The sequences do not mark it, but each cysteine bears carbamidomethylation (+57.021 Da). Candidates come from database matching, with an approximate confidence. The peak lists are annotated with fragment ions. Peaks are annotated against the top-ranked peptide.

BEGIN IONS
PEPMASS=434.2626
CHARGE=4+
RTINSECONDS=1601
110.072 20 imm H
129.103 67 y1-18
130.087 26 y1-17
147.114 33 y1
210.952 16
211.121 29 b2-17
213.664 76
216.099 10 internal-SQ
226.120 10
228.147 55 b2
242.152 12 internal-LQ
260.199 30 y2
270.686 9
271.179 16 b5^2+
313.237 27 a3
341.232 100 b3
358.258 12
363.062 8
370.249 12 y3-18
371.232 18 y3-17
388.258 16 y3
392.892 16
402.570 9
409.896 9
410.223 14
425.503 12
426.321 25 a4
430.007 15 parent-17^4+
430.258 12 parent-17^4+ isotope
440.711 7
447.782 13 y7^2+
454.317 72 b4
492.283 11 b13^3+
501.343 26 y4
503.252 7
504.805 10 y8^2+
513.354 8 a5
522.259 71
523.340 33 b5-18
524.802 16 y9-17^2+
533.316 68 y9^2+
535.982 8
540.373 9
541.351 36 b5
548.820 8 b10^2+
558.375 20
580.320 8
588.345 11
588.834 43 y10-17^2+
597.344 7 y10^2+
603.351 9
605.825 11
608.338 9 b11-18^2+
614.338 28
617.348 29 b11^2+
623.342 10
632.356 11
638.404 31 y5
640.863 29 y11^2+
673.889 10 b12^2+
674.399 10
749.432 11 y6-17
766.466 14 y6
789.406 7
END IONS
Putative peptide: ARIISQGNKQHLQLK
Chance of being right: 99%
Modifications: none
Elemental formula: C75H132N26O21
Mass error: +8.8 ppm
Cleavages seen: 13 of 14
Protein's organism: Homo sapiens
Observed mass: 1733.021 Da

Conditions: The origin of the sample is Homo sapiens. The proteins underwent trypsin digestion. Fragmentation type: HCD.